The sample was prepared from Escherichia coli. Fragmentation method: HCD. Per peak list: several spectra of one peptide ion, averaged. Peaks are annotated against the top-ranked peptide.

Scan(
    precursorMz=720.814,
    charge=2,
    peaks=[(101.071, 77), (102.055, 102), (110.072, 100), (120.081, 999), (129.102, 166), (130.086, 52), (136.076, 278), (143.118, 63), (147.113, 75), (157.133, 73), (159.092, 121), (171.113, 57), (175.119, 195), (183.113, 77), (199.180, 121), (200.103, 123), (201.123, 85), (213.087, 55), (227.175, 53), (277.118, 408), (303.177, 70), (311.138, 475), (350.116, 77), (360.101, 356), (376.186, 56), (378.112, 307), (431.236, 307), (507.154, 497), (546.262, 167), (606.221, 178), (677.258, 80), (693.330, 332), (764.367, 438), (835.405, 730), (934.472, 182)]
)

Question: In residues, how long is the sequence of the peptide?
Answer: It has 13 residues.

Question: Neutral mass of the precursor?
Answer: 1439.613 Da [(m/z − 1.00728) × 2].

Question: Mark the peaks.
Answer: y1 = 175.119 | y3 = 303.177 | y4 = 431.236 | y5 = 546.262 | y6 = 693.330 | y7 = 764.367 | y8 = 835.405 | y9 = 934.472 | b3 = 378.112 | b4 = 507.154 | b5 = 606.221 | b6 = 677.258 | b3-H2O = 360.101 | a3 = 350.116 | int(VA-CO) = 143.118 | int(VA) = 171.113 | int(FE) = 277.118 | int(FEV) = 376.186 | imm. Q = 101.071 | imm. E = 102.055 | imm. F = 120.081

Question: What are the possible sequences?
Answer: C(+39.99)SFEVAAFDQGAR
ID confidence: almost certain